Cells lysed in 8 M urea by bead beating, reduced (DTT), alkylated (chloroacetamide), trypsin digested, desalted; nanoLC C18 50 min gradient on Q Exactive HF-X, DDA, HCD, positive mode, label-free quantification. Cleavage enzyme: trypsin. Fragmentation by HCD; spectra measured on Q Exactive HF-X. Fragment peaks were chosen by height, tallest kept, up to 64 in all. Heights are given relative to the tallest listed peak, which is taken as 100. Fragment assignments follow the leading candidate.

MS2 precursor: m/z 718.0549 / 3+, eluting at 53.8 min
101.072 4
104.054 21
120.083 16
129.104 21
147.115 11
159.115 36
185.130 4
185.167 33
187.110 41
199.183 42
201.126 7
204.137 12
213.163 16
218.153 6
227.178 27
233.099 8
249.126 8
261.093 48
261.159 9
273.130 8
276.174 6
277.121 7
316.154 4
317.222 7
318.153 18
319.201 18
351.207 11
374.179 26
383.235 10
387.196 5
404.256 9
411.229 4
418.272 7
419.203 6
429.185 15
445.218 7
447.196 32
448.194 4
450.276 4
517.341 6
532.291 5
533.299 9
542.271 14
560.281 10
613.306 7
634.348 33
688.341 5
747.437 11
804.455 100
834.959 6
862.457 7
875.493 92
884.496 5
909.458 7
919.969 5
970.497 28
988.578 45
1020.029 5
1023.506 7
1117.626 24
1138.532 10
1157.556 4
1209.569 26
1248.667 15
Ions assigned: y1 (147.115) | y2 (261.159) | y15 2+ (862.457) | y16 2+ (919.969) | y17 2+ (970.497) | y18 2+ (1020.029) | b2 (213.163) | y1-H2O (129.104) | b4-H2O (411.229) | a2 (185.167)
Leading candidate: IVTDTSDIDRYIDVTALNK
Posterior probability: 90%
PTMs: none | Molecular formula: C93H154N24O34 | Calculated monoisotopic mass: 2151.1059 Da | Precursor mass error: +17.1 ppm | Explained intensity: 13% | Bonds covered: 6 of 18 | From protein: Metaphase chromosome protein 1 (KII88_01585, A0AB35FXE0) | Protein's organism: Leuconostoc gelidum | Observed mass: 2151.143 Da | Order taken from the database: T5-L17
Likely interfering peptide: LLADNGDTWVFKG, charge 2, m/z 718.38; its peaks: y2 (204.137) | b2 (227.178) | y3 (351.207) | y4 (450.276) | y8 (909.458) | y9 (1023.506) | y10 (1138.532) | y11 (1209.569)